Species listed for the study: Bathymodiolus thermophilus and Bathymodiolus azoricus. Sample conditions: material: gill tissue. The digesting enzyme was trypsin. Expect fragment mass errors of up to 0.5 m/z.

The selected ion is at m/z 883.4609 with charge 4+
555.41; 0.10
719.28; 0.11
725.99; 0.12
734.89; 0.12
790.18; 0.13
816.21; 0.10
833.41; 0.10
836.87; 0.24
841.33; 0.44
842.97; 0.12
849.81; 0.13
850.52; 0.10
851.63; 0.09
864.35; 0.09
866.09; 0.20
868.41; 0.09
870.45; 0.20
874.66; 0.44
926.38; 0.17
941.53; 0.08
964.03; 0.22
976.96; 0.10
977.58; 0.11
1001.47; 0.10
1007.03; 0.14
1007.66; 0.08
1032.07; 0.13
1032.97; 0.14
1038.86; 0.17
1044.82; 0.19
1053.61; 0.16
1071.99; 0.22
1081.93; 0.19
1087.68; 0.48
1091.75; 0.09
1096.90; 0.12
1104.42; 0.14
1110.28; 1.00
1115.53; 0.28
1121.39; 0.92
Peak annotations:
790.18 b15++
842.97 y23+++
874.66 y24-H2O+++ or b9-H2O
926.38 y25+++
941.53 y17++
976.96 y18++
1044.82 y28+++
1087.68 y30+++
1091.75 y20++
1110.28 b31+++
1121.39 y31+++
Peptide candidates:
* GITGALELHLDKTNDAIADDEKNNTTLIHVNGK | 99%
Calculated monoisotopic mass: 3529.8013 Da | Matched intensity: 46% | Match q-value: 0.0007 | Residues whose order the peaks leave open: G1-I2, G4-A5, L6-L8, H9-L10, D11-T13, N14-D15, I17-N31, G32-K33